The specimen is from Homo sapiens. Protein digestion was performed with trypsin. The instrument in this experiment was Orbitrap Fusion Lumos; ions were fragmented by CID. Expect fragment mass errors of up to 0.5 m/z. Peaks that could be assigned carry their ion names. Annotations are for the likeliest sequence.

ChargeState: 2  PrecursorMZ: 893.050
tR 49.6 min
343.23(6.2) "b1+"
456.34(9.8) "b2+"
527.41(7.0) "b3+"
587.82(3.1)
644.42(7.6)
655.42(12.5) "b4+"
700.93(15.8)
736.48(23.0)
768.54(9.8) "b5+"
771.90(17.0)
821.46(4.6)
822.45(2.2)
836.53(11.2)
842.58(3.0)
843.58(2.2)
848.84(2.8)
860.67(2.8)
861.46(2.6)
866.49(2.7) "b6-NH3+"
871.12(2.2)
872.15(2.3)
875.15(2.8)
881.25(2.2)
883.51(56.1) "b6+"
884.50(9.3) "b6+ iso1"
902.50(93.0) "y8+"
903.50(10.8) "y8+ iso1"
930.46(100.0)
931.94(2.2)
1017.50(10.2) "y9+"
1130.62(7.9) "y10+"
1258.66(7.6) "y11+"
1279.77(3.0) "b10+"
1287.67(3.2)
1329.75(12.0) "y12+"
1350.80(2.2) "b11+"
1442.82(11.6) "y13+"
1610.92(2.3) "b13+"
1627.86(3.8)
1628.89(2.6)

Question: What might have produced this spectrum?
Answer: [+229.1629]-LLAQLDPSLVAFLR - near certain, 99%

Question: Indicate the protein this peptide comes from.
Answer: RNA polymerase II-associated protein 1 (RPAP1, Q9BWH6), residues 250 to 263.

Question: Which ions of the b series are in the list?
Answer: b1, b2, b3, b4, b5, b6, b10, b11 and b13.

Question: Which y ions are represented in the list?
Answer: y8, y9, y10, y11, y12 and y13.

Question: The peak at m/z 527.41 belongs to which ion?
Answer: The peak at m/z 527.41 is the ion b3+, which here means the first 3 residues (LLA), charge 1+.